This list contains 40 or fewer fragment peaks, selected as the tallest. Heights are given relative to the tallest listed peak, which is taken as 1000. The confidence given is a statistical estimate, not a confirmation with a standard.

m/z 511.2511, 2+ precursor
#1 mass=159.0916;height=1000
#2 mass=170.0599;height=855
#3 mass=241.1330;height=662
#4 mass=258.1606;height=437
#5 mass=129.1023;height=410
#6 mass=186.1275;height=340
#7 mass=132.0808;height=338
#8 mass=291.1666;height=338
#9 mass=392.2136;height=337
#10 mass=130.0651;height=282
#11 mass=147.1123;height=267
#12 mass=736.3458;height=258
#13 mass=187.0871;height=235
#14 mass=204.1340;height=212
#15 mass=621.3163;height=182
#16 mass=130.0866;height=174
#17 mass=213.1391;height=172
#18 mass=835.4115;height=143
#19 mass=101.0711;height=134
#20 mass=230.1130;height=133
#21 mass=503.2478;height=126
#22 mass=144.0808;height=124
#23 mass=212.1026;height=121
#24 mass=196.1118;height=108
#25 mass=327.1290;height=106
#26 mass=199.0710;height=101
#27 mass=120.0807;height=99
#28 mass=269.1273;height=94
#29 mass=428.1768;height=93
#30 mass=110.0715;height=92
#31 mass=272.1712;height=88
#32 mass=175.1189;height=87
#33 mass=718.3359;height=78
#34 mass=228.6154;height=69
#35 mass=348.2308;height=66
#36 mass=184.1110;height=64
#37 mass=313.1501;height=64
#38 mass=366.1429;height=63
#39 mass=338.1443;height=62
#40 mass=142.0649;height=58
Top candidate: WVDTQTSGK (prob. 0.99)
Mods: none | Theoretical neutral mass: 1020.4876 Da | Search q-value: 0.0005 | Protein's organism: Drosophila melanogaster | Observed mass: 1020.488 Da | Order taken from the database: T4-Q5
Matched peaks: 101.07 -> imm(Q); 129.10 -> y1-H2O+; 130.09 -> y1-NH3+; 147.11 -> y1+; 159.09 -> imm(W); 204.13 -> y2+; 212.10 -> TQ-H2O internal; 230.11 -> TQ internal; 258.16 -> a2+; 291.17 -> y3+; 392.21 -> y4+; 503.25 -> y5-NH3+; 621.32 -> y6+; 718.34 -> y7-H2O+; 736.35 -> y7+; 835.41 -> y8+

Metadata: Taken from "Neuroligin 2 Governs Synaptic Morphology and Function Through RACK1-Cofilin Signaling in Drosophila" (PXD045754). The origin of the sample is Drosophila melanogaster. Enzyme: trypsin. Instrument = Q Exactive; fragmentation = HCD.